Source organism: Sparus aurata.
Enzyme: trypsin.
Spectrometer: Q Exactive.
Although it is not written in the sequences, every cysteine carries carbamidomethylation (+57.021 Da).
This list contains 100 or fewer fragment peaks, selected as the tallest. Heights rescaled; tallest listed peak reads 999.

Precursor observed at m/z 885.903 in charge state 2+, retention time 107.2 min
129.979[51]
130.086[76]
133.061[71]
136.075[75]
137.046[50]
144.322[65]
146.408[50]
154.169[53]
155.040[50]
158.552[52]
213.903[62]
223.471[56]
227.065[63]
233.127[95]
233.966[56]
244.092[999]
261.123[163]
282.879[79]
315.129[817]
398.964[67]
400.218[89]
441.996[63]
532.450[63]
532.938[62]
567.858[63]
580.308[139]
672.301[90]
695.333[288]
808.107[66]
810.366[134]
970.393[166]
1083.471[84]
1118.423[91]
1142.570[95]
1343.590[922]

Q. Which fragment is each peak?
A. 580.308: y4; 695.333: y5; 810.366: y6; 970.393: y7; 1083.471: y8; 1343.590: y10; 672.301: y10++; 244.092: b2; 315.129: b3; 400.218: y3-NH3; 227.065: b2-NH3; 233.127: internal PY-CO; 261.123: internal PY; 136.075: Y immonium

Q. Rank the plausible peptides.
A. DQAIPYICN(deam)DYEIR, confident

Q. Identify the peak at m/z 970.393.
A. At m/z 970.393: y7, corresponding to the last 7 residues (CNDYEIR), charge 1+.

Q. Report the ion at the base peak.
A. m/z 244.092 is due to b2, that is, the first 2 residues (DQ), charge 1+.